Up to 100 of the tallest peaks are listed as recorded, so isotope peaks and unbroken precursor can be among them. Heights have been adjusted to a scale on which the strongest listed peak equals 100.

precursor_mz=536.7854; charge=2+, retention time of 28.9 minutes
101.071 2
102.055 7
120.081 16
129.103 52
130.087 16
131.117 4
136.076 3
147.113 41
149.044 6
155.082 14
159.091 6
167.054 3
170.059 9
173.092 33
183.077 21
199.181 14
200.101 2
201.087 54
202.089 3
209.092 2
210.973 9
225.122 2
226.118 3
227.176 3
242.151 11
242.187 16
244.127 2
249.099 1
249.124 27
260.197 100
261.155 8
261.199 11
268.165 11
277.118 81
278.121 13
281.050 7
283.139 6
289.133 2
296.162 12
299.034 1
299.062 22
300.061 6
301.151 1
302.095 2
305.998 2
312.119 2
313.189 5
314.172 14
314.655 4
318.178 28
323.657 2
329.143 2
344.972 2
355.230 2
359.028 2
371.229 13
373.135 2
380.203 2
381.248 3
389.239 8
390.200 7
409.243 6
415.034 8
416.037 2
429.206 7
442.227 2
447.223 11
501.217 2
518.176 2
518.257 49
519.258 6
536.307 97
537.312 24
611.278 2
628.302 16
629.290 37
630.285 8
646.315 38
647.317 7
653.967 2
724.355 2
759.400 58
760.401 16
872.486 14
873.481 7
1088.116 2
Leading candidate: EAILQAEGNK - high
Modified residues: none
Theoretical neutral mass: 1071.5560 Da
Explained intensity: 51%
Protein match: Band 7 domain-containing protein (CD630_08810, Q18A72)
Residues: 187-196
Taxon: Clostridioides difficile
What each peak is: imm Q = 101.071, a1 = 102.055, y1-H2O = 129.103, y1-NH3 = 130.087, y1 = 147.113, a2 = 173.092, b2-H2O = 183.077, internal IL-CO = 199.181, b2 = 201.087, b2 iso1 = 202.089, internal IL = 227.176, internal LQ = 242.151, y2-NH3 = 244.127, y2 = 261.155, b3-H2O = 296.162, y3-NH3 = 301.151, internal LQA = 313.189, b3 = 314.172, y6-H2O++ = 314.655, y3 = 318.178, internal QAE = 329.143, y7++ = 380.203, b4-H2O = 409.243, y4-H2O = 429.206, internal LQAE = 442.227, y4 = 447.223, y5 = 518.257, y5 iso1 = 519.258, y6-H2O = 628.302, y6-NH3 = 629.290, y6 = 646.315, y6 iso1 = 647.317, y7 = 759.400, y7 iso1 = 760.401, y8 = 872.486, y8 iso1 = 873.481

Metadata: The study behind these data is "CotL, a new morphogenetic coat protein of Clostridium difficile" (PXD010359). This one is from Clostridioides difficile 630. Sample details: strain: 630; material: spores; extract: total spore proteins, urea 8 M. The digestion used trypsin. Instrument: Q Exactive HF; fragmentation: HCD.